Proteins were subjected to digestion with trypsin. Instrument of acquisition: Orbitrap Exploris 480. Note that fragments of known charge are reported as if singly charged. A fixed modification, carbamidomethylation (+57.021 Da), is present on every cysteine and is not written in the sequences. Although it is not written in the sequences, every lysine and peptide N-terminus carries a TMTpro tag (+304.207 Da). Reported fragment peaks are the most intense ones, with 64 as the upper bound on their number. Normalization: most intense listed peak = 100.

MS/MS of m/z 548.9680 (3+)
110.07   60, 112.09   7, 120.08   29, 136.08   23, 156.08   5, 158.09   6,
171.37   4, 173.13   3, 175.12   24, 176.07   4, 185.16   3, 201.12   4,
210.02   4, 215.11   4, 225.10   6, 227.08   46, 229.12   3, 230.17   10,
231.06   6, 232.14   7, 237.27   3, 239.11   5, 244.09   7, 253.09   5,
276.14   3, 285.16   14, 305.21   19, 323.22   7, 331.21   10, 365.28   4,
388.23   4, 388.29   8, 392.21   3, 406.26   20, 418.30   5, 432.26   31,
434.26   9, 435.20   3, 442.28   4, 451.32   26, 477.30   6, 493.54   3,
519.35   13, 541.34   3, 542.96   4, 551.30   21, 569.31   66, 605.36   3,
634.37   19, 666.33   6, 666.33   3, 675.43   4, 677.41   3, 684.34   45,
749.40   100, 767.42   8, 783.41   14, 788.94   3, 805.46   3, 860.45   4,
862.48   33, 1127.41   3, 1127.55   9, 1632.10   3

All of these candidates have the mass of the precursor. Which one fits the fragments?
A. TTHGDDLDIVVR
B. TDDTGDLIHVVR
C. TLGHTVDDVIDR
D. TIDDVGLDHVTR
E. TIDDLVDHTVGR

E: TIDDLVDHTVGR.

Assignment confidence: very high
Annotated peaks:
ion	m/z
b4	749.40
y5	569.31
imm H	110.07
y6	684.34
b5	862.48
y4	432.26
y1	175.12
y5-H2O	551.30
b1	406.26
whole tag	305.21
b3	634.37
y5++	285.16
y7	783.41
b2	519.35
y3	331.21
y2	232.14
imm R-NH3	112.09
y1-NH3	158.09
internal DD	231.06
internal DH-CO	225.10
internal DH	253.09
internal HT	239.11
y2-NH3	215.11
internal TV	201.12
p-H2O+++	542.96
y7++	392.21
internal ID	229.12
internal TV-CO	173.13
y6-H2O	666.33